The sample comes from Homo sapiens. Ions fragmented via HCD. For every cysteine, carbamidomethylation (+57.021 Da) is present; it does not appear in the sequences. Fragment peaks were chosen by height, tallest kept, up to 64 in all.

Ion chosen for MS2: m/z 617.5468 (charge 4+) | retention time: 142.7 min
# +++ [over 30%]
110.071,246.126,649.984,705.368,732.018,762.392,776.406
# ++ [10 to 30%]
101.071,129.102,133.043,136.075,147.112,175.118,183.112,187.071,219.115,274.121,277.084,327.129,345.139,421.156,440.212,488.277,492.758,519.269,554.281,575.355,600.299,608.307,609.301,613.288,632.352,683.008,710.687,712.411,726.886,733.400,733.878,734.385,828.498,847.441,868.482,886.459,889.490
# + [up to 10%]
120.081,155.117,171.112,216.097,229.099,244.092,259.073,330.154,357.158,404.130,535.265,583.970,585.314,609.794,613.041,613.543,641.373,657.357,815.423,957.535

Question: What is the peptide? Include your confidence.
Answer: CLM(+15.99)VTADHGPAVSGAHNTIICAR [secure]

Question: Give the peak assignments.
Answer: y1 = 175.12; y4 = 519.27; y5 = 632.35; y6 = 733.40; y7 = 847.44; y8²⁺ = 492.76; y11²⁺ = 600.30; y14²⁺ = 733.88; y15²⁺ = 762.39; y16³⁺ = 554.28; y19³⁺ = 649.98; y20³⁺ = 683.01; y21³⁺ = 732.02; b2 = 274.12; b3 = 421.16; b3-CH4SO = 357.16; a1 = 133.04; a2 = 246.13; p-H2O⁴⁺ = 613.04; p-NH3⁴⁺ = 613.29; int. AV = 171.11; int. AD = 187.07; int. NT = 216.10; Imm-H = 110.07; p-NH3⁴⁺ isotope = 613.54; y14²⁺ isotope = 734.39

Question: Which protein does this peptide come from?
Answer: ATP-citrate synthase (ACLY, P53396), residues 893 to 915.

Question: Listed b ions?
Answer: b2 and b3.